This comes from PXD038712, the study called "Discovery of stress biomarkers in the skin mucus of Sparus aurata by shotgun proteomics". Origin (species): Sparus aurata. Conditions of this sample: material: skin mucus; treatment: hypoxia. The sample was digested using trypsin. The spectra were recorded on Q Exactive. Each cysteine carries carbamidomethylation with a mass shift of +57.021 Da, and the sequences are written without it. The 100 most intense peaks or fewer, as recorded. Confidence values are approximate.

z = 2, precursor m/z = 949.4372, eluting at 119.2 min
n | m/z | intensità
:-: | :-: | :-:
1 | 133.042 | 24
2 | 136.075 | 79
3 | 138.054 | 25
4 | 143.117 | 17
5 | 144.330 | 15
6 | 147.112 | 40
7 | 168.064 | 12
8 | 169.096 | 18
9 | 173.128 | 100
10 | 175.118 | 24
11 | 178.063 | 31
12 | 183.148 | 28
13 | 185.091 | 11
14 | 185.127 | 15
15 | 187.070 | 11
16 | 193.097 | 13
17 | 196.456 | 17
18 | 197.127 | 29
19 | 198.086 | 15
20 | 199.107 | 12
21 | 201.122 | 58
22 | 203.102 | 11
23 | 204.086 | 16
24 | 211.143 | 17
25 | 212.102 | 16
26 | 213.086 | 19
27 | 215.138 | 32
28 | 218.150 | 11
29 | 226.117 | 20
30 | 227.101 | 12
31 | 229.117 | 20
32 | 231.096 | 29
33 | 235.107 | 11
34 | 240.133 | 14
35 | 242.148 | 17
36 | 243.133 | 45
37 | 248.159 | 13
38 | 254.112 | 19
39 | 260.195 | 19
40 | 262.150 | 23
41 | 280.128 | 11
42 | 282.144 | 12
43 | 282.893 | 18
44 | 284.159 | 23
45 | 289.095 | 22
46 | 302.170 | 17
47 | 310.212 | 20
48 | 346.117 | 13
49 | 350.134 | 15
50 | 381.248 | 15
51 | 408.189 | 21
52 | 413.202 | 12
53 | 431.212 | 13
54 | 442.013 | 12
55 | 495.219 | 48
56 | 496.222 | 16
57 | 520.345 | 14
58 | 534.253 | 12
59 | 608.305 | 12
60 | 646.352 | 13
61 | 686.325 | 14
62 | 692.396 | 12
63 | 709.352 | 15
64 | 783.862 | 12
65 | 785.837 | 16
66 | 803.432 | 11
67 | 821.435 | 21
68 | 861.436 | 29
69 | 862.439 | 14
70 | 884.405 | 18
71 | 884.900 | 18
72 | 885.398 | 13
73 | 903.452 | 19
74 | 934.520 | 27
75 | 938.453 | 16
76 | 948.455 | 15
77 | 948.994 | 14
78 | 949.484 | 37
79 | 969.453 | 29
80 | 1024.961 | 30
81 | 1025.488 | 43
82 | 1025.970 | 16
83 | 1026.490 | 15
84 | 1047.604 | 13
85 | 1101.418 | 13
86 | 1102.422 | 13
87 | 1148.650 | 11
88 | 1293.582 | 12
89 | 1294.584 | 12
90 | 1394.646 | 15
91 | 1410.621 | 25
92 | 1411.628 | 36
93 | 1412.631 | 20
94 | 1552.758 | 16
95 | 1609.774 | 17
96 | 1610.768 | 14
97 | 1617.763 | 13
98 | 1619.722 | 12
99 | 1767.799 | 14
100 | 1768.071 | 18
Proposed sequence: CQGCDETIIEGDFIIK, probability 0.90
Theoretical neutral mass: 1896.8598 Da | Mass error: +0.1 ppm | Backbone bonds with an ion: 10 of 15 | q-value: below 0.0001 | Protein match: Inter-alpha-trypsin inhibitor heavy chain H3 (ITIH3, A0A671VC43) | Precursor neutral mass: 1896.860 Da
Fragment assignments: 147.112: y1, 260.195: y2, 520.345: y4, 692.396: y6, 821.435: y7, 934.520: y8, 1047.604: y9, 1148.650: y10, 1552.758: y13, 1609.774: y14, 289.095: b2, 346.117: b3, 803.432: y7-H2O, 133.042: a1, 1610.768: y14 13C